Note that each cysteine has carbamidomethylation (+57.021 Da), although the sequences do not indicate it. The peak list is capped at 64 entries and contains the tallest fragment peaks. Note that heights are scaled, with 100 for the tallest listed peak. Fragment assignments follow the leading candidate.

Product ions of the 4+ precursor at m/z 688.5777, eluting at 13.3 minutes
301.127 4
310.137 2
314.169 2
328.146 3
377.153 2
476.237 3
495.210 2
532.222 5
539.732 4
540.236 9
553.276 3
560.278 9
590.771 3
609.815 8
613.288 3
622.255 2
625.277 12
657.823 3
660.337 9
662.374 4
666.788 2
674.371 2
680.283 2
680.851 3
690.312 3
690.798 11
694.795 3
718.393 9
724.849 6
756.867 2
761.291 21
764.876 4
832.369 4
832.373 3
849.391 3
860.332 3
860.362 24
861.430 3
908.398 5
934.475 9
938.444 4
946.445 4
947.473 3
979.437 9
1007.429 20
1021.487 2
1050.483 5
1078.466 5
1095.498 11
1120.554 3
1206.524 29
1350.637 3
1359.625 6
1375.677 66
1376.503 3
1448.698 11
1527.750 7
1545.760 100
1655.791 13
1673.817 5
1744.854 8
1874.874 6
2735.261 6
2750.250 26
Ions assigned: 718.393: y6, 934.475: y8, 560.278: y11++, 609.815: y12++, 660.337: y13++, 1448.698: y14, 724.849: y14++, 1545.760: y15, 1673.817: y16, 1744.854: y17, 532.222: b4, 761.291: b7, 860.362: b8, 1007.429: b9, 1078.466: b10, 539.732: b10++, 1206.524: b11, 1527.750: y15-H2O, 764.876: y15-NH3++, 1655.791: y16-H2O, 1874.874: y18-NH3, 377.153: b3-H2O, 495.210: b9-H2O++, 832.369: a8, 979.437: a9, 310.137: internal-PET-H2O, 328.146: internal-PET
Proposed peptides:
#1 HEQHGGDVFAQPETVGGASEGPFNKR [90%]
Calculated mass: 2750.2797 Da; Precursor error: +0.7 ppm; Explained intensity: 59%; Backbone bonds with an ion: 12 of 25; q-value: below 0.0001; Protein match: Uncharacterized protein (Amuc_1129, B2UR70); Position in protein: 140-165; Taxon: Akkermansia muciniphila; Stretches of unproven order: H1-H4, G5-D7, G16-A18, S19-E20, G21-R26

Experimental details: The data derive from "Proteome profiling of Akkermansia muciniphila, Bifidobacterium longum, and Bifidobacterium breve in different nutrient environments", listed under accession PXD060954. The sample comes from Akkermansia muciniphila ATCC BAA-835. Experimental condition: strain: ATCC BAA-835; treatment: monoculture; medium: BHI base medium; material: cell pellet; time: 24 h. The proteins had been digested by trypsin. Mass spectrometer used: timsTOF Pro.